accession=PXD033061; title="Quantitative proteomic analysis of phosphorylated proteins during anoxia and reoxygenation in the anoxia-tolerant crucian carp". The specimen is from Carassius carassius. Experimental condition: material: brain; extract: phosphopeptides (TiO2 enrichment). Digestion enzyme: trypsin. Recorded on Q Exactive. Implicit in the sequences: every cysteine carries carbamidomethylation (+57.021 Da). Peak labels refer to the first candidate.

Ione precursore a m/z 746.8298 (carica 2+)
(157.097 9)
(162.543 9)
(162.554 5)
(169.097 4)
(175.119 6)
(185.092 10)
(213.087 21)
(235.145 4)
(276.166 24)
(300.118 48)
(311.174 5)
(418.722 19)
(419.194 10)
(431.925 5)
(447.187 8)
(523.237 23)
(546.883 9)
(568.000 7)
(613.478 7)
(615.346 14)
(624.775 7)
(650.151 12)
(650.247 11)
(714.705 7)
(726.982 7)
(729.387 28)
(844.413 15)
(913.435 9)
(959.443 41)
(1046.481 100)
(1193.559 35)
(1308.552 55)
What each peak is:
  175.119 y1
  276.166 y2
  615.346 y5
  729.387 y6
  844.413 y7
  959.443 y8
  1046.481 y9
  185.092 b2
  300.118 b3
  447.187 b4
  157.097 a2
  419.194 a4
  213.087 PD internal
Proposed peptide: SPDFSN[Deamidated]DNPLETR
Probability: 99%
Runners-up: n/a
Modifications: deamidation on N6; Molecular formula: C62H93N17O26; Calculated mass: 1491.6478 Da; Cleavages seen: 9 of 12; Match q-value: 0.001; Source protein: Sodium/potassium-transporting ATPase subunit alpha (atp1a1b, A0A6P6KQ07); Observed mass: 1491.645 Da